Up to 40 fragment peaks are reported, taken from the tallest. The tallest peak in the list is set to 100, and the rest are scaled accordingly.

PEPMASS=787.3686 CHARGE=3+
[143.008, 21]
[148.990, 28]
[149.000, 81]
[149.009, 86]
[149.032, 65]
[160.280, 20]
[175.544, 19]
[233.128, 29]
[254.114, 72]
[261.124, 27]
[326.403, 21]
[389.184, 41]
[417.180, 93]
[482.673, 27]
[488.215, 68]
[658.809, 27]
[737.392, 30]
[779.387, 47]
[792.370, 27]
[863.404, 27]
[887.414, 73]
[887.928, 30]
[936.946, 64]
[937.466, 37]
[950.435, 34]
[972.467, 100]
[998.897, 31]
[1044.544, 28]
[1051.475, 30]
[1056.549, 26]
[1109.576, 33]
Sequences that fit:
1) (+27.99)-QPYAVSELAGHQTSAESWGTGR | 40%
Annotated peaks: internal PY-CO at 233.128; b_2+ at 254.114; internal PY at 261.124; a_3+ at 389.184; b_3+ at 417.180; b_4+ at 488.215; y_12++ at 658.809; y_15++ at 779.387; y_7+ at 792.370; y_8+ at 863.404; y_17++ at 887.414; y_18++ at 936.946; y_9+ at 950.435; y_19++ at 972.467; y_10+ at 1051.475

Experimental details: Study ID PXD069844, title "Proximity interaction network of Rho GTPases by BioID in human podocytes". The origin of the sample is Homo sapiens. The sample: material: immortalized podocytes, streptavidin pulldown. Digested with trypsin. Analysis was carried out on Orbitrap Fusion.